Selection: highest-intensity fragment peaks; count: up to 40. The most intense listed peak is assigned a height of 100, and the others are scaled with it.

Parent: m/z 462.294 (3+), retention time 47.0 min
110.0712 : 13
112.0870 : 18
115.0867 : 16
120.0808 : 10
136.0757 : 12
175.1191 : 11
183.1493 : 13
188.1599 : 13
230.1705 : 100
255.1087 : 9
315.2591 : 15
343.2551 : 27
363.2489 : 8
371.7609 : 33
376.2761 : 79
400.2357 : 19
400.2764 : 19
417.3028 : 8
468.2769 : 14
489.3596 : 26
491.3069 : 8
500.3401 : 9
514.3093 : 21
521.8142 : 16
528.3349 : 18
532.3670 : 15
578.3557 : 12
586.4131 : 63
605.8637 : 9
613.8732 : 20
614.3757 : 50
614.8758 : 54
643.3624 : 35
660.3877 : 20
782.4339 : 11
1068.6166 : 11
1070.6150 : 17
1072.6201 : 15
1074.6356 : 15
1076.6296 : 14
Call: [TMT6plex]-LGQDRPIK[TMT6plex]
Confidence: 99%
Modifications: a TMT 6/10/11-plex tag on the N-terminus and a TMT 6/10/11-plex tag on K8; Molecular formula: C56[13C]8H111N15[15N]2O16; Calculated monoisotopic mass: 1383.8604 Da; From protein: F-box-like/WD repeat-containing protein TBL1XR1 (TBL1XR1, Q9BZK7); Neutral mass: 1383.860 Da; Residues whose order the peaks leave open: none
Explained peaks: 376.28 is y1; 489.36 is y2; 586.41 is y3; 371.76 is y4++; 521.81 is y7++; 343.26 is b1; 400.28 is b2; 528.33 is b3; 643.36 is b4; 400.24 is b5++; 363.25 is y4-NH3++; 782.43 is b5-NH3; 315.26 is a1; 500.34 is a3; 112.09 is Imm-R-NH3; 230.17 is tag ion

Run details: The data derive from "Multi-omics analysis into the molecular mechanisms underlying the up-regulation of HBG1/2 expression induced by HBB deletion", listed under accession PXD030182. Origin (species): Homo sapiens. Recorded for this sample: strain: HUDEP2; material: cells; mixed conditions: wild type and HBB knockout. The enzyme used for digestion was trypsin. Setup: LTQ Orbitrap, HCD.